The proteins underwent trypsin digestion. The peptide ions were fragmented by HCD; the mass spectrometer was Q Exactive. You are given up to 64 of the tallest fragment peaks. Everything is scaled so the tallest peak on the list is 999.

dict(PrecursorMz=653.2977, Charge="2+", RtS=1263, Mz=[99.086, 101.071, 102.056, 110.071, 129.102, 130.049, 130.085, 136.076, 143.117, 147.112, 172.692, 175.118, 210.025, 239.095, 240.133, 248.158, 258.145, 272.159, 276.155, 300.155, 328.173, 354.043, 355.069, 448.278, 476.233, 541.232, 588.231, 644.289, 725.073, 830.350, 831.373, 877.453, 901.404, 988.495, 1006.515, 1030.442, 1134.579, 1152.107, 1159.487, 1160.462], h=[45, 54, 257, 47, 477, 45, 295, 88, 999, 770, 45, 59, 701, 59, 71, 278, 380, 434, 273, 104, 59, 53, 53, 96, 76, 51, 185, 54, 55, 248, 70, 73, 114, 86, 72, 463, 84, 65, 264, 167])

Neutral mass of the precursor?
First m/z − 1.00728, then × 2: 1304.581 Da.

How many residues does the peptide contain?
Residue count: 11.

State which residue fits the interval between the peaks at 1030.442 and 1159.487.
Between the peaks lies a gap of 129.045, matching glutamate (E), for which the residue mass is 129.043.

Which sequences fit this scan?
SNRDDLEAEEK, very high, 99%

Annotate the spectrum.
102.056 (imm. E), 129.102 (y1-18), 130.085 (y1-17), 147.112 (y1), 258.145 (y2-18), 276.155 (y2), 476.233 (y4), 588.231 (b5), 644.289 (prec-18^2), 830.350 (b7), 901.404 (b8), 1030.442 (b9), 1159.487 (b10)

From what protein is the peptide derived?
Uncharacterized protein YLR257W (YLR257W, Q06146), residues 96 to 106.

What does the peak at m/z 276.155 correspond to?
Peak at m/z 276.155, assigned y2: the last 2 residues (EK), charge 1+.